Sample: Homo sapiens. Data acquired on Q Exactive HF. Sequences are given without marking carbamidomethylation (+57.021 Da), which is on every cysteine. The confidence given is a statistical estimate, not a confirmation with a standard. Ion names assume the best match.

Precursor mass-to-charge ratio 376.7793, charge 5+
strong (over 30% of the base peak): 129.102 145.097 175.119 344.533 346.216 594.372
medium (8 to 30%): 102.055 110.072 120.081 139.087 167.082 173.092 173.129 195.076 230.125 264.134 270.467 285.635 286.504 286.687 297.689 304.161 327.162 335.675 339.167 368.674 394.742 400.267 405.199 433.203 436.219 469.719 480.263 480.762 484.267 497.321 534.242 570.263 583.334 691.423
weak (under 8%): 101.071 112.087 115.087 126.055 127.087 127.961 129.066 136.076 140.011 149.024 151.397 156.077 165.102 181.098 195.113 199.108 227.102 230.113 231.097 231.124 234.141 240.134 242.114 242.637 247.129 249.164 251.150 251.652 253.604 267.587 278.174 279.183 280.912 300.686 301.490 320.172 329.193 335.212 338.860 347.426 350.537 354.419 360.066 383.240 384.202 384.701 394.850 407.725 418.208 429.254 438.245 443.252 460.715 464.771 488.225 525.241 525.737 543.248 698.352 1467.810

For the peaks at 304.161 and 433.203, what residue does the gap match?
Taking the difference yields 129.042, in agreement with glutamate (E), residue mass 129.043.

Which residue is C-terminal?
Arginine, symbol R.

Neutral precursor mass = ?
With 1.00728 as the proton mass, (m/z − 1.00728) × 5 = 1878.860 Da.

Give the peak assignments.
175.119 y1; 570.263 y4; 433.203 y3; 120.081 Imm-F; 102.055 Imm-E; 304.161 y2; 285.635 y4++; 469.719 y7-H2O++; 405.199 y6-H2O++; 110.072 Imm-H; 534.242 y8-H2O++; 112.087 Imm-R-NH3; 394.850 b9+++; 300.686 b5-H3PO4++; 251.150 b4-H3PO4++; 543.248 y8++

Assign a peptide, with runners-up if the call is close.
KRS[Phospho]FVPEEEKHEER, 99%

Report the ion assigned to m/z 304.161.
m/z 304.161: y2, the last 2 residues (ER), charge 1+.

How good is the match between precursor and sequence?
The calculated m/z equals 376.7798; accordingly, the error equals -1.3 ppm.